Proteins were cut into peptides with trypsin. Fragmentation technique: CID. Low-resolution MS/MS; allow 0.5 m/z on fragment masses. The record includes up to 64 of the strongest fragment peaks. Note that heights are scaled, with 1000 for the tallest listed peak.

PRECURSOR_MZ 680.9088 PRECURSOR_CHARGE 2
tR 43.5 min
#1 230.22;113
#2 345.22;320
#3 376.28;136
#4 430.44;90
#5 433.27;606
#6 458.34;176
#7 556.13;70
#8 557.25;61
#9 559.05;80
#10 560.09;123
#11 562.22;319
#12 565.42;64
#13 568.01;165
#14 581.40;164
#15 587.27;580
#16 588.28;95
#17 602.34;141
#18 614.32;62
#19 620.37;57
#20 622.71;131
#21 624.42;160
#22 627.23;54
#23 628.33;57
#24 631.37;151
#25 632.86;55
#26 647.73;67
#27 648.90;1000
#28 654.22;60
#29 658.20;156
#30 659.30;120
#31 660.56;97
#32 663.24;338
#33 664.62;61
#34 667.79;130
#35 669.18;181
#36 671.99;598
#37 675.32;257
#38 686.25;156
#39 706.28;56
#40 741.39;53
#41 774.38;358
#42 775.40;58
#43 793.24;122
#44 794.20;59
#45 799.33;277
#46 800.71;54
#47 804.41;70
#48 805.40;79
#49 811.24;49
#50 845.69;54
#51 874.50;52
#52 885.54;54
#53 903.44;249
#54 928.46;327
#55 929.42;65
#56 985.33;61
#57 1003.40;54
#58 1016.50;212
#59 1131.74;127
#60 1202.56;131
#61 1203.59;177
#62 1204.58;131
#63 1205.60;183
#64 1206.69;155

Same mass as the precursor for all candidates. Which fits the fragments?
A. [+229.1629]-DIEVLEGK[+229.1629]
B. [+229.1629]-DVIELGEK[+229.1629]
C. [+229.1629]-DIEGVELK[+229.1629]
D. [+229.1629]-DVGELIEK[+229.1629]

Answer: A, [+229.1629]-DIEVLEGK[+229.1629].

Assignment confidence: very high, 99%
Annotation:
- 345.22: b1
- 376.28: y1
- 433.27: y2
- 458.34: b2
- 562.22: y3
- 587.27: b3
- 588.28: b3 isotope
- 671.99: prec-H2O++
- 675.32: y4
- 686.25: b4
- 774.38: y5
- 775.40: y5 isotope
- 799.33: b5
- 885.54: y6-H2O
- 903.44: y6
- 928.46: b6
- 929.42: b6 isotope
- 985.33: b7
- 1016.50: y7